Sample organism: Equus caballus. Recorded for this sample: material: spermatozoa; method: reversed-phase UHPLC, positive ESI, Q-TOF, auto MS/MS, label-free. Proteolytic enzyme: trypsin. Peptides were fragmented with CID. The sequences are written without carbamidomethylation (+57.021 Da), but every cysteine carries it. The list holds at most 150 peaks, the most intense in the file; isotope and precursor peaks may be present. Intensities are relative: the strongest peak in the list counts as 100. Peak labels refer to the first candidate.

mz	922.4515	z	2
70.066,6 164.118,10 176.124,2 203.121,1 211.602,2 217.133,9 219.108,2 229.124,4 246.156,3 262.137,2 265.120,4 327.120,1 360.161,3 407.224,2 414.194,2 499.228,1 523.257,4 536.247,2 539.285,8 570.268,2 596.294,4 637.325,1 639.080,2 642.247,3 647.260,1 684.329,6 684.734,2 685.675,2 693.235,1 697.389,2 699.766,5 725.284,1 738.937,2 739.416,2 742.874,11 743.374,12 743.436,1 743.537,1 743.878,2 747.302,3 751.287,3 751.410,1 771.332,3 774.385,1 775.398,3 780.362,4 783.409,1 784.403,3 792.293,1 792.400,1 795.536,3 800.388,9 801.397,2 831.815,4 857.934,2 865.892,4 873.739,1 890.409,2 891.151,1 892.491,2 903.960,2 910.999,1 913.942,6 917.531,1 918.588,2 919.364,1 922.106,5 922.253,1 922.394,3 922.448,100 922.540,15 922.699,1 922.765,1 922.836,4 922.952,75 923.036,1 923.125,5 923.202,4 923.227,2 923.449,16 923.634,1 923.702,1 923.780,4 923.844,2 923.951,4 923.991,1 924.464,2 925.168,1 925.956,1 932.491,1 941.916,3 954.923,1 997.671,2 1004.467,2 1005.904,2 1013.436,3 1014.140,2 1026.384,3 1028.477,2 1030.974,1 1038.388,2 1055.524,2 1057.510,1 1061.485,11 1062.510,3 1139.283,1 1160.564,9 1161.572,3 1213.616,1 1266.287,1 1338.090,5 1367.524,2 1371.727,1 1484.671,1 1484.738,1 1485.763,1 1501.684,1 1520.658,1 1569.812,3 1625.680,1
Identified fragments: [(246.156, "y2 +AR"), (637.325, "y5 +YEV"), (774.385, "y6 +H"), (1004.467, "y8 +TE"), (1061.485, "y9 +G"), (1160.564, "y10 +V"), (1484.738, "y13 +PNI"), (742.874, "y13^2+"), (800.388, "y14^2+ +D"), (865.892, "y15^2+ +M"), (360.161, "b3 +IMD"), (684.329, "b6 +PNI"), (783.409, "b7 +V"), (924.464, "b9-NH3"), (217.133, "a2"), (913.942, "parent-NH3^2+"), (922.448, "parent^2+"), (70.066, "imm(P)"), (743.374, "y13^2+ iso1"), (743.878, "y13^2+ iso2"), (1161.572, "y10 iso1")]
Plausible peptides:
1. IMDPNIVGTEHYEVAR (prob. 99%)
Elemental formula: C80H126N22O26S; Theoretical neutral mass: 1842.8934 Da; Precursor mass error: -2.7 ppm; Share of listed intensity explained: 39%; Bonds covered: 9 of 15; Order not fixed by the main ion series: P4-I6, T9-E10, Y12-V14, A15-R16